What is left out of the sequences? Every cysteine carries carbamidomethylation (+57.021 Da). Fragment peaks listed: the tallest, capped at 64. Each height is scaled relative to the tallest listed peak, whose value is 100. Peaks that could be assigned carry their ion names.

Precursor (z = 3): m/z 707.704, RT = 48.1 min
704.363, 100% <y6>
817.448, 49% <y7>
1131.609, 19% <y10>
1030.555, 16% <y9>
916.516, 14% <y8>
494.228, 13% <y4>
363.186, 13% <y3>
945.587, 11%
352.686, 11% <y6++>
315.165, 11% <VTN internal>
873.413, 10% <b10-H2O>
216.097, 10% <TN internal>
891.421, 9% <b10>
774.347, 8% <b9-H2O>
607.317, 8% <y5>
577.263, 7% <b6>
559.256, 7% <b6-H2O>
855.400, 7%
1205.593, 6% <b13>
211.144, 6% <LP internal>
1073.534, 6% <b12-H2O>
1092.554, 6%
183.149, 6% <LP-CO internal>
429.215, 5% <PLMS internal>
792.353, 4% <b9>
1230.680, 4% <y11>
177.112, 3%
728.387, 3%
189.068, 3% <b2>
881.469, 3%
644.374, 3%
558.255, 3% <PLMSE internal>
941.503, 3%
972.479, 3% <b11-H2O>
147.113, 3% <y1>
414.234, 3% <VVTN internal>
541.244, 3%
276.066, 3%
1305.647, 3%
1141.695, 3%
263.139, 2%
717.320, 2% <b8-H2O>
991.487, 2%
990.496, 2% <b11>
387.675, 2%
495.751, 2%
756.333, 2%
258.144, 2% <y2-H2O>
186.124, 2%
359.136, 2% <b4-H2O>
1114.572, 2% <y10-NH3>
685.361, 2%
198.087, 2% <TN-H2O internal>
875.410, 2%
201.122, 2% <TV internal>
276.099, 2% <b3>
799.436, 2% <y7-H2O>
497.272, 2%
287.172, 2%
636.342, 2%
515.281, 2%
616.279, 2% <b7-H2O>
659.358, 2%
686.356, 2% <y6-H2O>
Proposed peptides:
  MGSTTVGTGVVTNVLPLMSEK (99%)
Intensity explained: 83%
Protein match: Elongation factor Tu (NEZAVI_LOCUS9284, A0A9P0HDG0)

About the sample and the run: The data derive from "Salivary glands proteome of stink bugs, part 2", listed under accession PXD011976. Sample organism: Nezara viridula. The proteins underwent trypsin digestion. Acquired on Q Exactive Plus.